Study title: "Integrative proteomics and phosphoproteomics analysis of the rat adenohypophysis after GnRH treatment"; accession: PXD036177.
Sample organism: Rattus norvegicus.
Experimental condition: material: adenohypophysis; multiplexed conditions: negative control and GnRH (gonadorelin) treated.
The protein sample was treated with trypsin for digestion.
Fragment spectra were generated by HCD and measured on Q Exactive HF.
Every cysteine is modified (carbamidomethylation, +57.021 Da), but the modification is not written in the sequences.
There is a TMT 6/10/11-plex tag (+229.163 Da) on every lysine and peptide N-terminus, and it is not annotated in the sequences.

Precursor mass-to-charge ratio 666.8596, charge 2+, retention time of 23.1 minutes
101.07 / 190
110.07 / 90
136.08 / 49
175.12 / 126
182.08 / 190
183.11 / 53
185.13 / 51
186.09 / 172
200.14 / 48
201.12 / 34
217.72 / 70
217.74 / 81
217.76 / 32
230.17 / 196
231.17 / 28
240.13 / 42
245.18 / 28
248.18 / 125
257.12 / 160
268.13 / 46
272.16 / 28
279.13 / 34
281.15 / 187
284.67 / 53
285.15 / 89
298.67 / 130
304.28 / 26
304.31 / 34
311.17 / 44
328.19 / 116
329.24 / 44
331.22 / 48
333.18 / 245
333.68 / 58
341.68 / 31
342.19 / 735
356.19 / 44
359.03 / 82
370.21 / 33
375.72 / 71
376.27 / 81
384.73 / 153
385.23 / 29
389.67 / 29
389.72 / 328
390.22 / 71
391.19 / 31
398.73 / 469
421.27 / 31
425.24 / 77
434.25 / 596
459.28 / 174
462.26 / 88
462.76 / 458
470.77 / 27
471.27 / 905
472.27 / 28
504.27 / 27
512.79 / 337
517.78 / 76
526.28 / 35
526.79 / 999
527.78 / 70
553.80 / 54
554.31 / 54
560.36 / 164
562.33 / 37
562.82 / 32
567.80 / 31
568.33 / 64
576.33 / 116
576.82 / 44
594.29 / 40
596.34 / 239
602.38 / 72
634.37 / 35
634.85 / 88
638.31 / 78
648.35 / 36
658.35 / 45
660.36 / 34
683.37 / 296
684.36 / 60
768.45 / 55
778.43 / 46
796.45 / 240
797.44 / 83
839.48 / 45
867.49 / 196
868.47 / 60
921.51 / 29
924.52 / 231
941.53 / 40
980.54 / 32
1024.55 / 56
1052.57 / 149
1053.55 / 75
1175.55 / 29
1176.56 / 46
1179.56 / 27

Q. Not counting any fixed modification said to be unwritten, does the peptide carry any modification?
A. No, nothing to report.

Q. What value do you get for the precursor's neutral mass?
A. It comes to 1331.705 Da, via (m/z − 1.00728) × 2.

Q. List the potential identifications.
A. TQHSLAGQVY (99%)

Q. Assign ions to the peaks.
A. 101.07 is immonium Q; 110.07 is immonium H; 136.08 is immonium Y; 182.08 is y1; 183.11 is internal SL-H2O; 185.13 is internal LA; 186.09 is internal GQ; 201.12 is internal SL; 230.17 is intact tag; 257.12 is internal AGQ; 272.16 is internal SLA; 281.15 is y2; 285.15 is internal GQV; 331.22 is b1; 356.19 is internal AGQV; 389.72 is b5-H2O++; 390.22 is b5-NH3++; 398.73 is b5++; 425.24 is b6-H2O++; 434.25 is b6++; 459.28 is b2; 462.76 is b7++; 517.78 is b8-H2O++; 526.79 is b8++; 567.80 is b9-NH3++; 576.33 is b9++; 596.34 is b3; 658.35 is p-NH3++; 683.37 is b4; 796.45 is b5; 867.49 is b6; 924.52 is b7; 1052.57 is b8

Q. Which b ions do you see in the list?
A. b1, b2, b3, b4, b5, b6, b7, b8 and b9.